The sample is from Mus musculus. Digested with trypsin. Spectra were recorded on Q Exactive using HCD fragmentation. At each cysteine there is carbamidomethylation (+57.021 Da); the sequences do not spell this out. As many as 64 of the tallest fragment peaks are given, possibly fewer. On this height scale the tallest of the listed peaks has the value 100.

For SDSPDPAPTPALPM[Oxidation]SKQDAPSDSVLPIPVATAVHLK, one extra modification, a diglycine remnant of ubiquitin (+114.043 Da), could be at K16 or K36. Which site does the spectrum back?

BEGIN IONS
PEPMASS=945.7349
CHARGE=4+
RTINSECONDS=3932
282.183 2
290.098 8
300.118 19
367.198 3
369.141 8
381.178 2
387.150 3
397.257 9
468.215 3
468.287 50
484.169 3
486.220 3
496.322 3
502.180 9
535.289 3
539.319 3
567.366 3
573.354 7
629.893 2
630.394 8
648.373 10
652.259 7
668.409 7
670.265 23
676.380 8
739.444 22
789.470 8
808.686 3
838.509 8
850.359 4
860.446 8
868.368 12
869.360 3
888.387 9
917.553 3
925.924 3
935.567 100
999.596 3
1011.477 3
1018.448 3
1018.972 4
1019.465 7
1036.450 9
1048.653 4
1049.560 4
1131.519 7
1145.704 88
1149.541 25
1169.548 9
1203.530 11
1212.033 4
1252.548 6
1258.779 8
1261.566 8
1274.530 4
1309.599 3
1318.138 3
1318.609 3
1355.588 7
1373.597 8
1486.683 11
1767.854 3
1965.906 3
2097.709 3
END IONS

Compatible with y9++ at 468.287, y9+ at 935.567 and y11+ at 1145.704: K16. Not compatible: K36. The peptide is SDSPDPAPTPALPM[Oxidation]SK[GG]QDAPSDSVLPIPVATAVHLK, with the modification on K16.

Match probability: 99%
Fragment matches:
397.26  y3+
496.32  y4+
567.37  y5+
668.41  y6+
739.44  y7+
838.51  y8+
935.57  y9+
468.29  y9++
1048.65  y10+
1145.70  y11+
573.35  y11++
1258.78  y12+
629.89  y12++
290.10  b3+
387.15  b4+
502.18  b5+
670.27  b7+
868.37  b9+
1036.45  b11+
1149.54  b12+
925.92  b17++
1965.91  b18+
1018.97  b19++
1212.03  b23++
1261.57  b24++
917.55  y9-H2O+
369.14  b4-H2O+
484.17  b5-H2O+
652.26  b7-H2O+
850.36  b9-H2O+
1018.45  b11-H2O+
1131.52  b12-H2O+
1203.53  b23-NH3++
1252.55  b24-H2O++
1309.60  b25-NH3++
282.18  internal PAL
300.12  internal DSP
367.20  internal PAPT
381.18  internal PDPA
486.22  internal PSDSV
535.29  internal PAPTPA
539.32  internal PVATAV
1019.47  b19++ isotope